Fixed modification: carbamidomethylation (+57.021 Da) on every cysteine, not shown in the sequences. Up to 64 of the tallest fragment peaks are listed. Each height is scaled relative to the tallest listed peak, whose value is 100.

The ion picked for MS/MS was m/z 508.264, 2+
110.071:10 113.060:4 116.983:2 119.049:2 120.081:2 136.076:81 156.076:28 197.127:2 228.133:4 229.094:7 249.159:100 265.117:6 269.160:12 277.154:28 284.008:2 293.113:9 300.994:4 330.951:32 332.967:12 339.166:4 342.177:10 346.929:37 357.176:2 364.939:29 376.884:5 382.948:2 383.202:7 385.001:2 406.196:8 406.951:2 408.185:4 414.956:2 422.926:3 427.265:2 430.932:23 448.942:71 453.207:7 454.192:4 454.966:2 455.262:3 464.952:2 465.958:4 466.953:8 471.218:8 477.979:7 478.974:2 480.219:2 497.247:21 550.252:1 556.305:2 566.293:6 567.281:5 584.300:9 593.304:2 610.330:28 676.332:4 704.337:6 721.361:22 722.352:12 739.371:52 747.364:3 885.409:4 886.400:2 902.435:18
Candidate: LYELNNLH
Posterior probability: 99%
Formula: C46H70N12O14
Bond coverage: 7 of 7
Protein match: Ras-specific guanine nucleotide-releasing factor RalGPS2 (RALGPS2, Q86X27)
Organism: Homo sapiens
Labelled peaks: a2+ = 249.159 | Imm-Y = 136.076 | y6+ = 739.371 | y1+ = 156.076 | y5+ = 610.330 | b2+ = 277.154 | y6-H2O+ = 721.361 | y4+ = 497.247 | y7+ = 902.435 | y2+ = 269.160 | y6-NH3+ = 722.352 | internal LNN = 342.177 | Imm-H = 110.071 | internal YE = 293.113 | internal ELNN = 471.218 | b3+ = 406.196 | internal NN = 229.094 | y3+ = 383.202 | internal YE-CO = 265.117 | y7-NH3+ = 885.409 | internal ELN-H2O = 339.166 | internal LN = 228.133 | internal LNNL = 455.262 | b6+ = 747.364 | y5-NH3+ = 593.304 | internal ELN = 357.176 | y4-NH3+ = 480.219

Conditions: The sample derives from Homo sapiens. Fragmentation was carried out by HCD.